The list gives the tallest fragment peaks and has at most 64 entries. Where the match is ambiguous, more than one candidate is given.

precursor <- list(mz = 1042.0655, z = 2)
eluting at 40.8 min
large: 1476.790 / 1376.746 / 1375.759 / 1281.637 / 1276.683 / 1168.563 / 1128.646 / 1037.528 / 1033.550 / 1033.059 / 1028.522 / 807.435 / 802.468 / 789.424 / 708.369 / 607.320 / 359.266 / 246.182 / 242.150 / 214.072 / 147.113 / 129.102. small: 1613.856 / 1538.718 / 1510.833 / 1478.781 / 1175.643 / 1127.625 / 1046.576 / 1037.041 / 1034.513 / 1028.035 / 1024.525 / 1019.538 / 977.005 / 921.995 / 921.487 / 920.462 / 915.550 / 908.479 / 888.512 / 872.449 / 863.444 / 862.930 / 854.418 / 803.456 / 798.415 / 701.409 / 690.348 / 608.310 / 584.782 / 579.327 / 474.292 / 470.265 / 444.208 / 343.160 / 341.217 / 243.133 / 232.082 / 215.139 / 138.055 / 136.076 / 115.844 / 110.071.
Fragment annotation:
ion	m/z
Imm-H	110.071
y1-H2O	129.102
y1	147.113
IT internal	215.139
b2	242.150
y2	246.182
b3	341.217
NID internal	343.160
y3	359.266
TNID internal	444.208
b4	470.265
y4	474.292
a5	579.327
b10++	584.782
b5	607.320
b6-H2O	690.348
y6	701.409
b6	708.369
b7-H2O	789.424
y14-H2O++	798.415
y7	802.468
b7	807.435
b15-NH3++	854.418
b15++	862.930
y15-NH3++	863.444
b8	908.479
y8	915.550
y16++	921.487
y16++ iso1	921.995
y17-NH3++	977.005
p-H2O++	1033.059
p-NH3++	1033.550
b9	1037.528
y9	1046.576
b10	1168.563
y10	1175.643
y11	1276.683
b11	1281.637
y12	1375.759
y13	1476.790
y14	1613.856
Best candidate: IQVEHTVTEMITNIDLVK
Confidence: 99%
PTMs: none | Elemental formula: C91H155N23O30S | Calculated mass: 2082.1031 Da | Precursor mass error: +6.4 ppm | Matched intensity: 73% | Backbone bonds with an ion: 15 of 17 | Protein match: Pyruvate carboxylase (Celly_0558, F0RAK0) | Residues: 295-312 | Protein's organism: Cellulophaga lytica | Residues whose order the peaks leave open: I1-Q2, N13-I14

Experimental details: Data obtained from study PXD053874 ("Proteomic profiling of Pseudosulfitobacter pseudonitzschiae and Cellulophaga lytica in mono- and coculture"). The study covers Cellulophaga lytica and Pseudosulfitobacter pseudonitzschiae. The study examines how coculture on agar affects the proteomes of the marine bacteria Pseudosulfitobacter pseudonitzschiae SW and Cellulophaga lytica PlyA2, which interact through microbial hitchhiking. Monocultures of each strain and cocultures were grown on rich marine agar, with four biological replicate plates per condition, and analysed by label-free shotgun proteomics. Sample details: material: cells from agar colonies; medium: RMAR agar (1.2% agar). Enzymatic digestion was performed using trypsin. Instrument and fragmentation method: Orbitrap Exploris 480, HCD.